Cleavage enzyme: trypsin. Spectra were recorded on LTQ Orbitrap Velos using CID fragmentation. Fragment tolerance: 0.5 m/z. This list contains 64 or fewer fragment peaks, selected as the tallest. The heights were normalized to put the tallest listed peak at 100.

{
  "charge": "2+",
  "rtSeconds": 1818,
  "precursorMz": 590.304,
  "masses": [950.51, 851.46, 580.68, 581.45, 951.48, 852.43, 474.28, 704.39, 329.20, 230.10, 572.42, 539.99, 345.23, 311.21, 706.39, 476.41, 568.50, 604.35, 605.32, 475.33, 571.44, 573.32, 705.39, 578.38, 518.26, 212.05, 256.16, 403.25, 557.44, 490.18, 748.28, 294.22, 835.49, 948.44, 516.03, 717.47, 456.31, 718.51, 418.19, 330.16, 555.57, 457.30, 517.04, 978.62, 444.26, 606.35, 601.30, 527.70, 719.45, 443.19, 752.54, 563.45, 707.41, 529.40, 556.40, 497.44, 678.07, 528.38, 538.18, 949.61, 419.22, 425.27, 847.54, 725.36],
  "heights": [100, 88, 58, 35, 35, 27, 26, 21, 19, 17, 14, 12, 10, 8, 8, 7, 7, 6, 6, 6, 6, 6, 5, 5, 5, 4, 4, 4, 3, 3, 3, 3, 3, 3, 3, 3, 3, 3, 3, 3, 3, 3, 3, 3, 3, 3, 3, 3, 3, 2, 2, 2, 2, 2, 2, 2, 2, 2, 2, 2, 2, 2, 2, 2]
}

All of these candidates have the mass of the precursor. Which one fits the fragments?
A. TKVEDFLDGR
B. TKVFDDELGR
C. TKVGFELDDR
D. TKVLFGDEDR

Select B (TKVFDDELGR).

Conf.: 99%
Peaks accounted for: 345.23 = y3 | 474.28 = y4 | 704.39 = y6 | 851.46 = y7 | 950.51 = y8 | 539.99 = y9++ | 230.10 = b2 | 329.20 = b3 | 476.41 = b4 | 706.39 = b6 | 835.49 = b7 | 948.44 = b8 | 456.31 = y4-H2O | 311.21 = b3-H2O | 475.33 = y4 iso1 | 705.39 = y6 iso1 | 707.41 = b6 iso1 | 852.43 = y7 iso1 | 949.61 = b8 iso1 | 951.48 = y8 iso1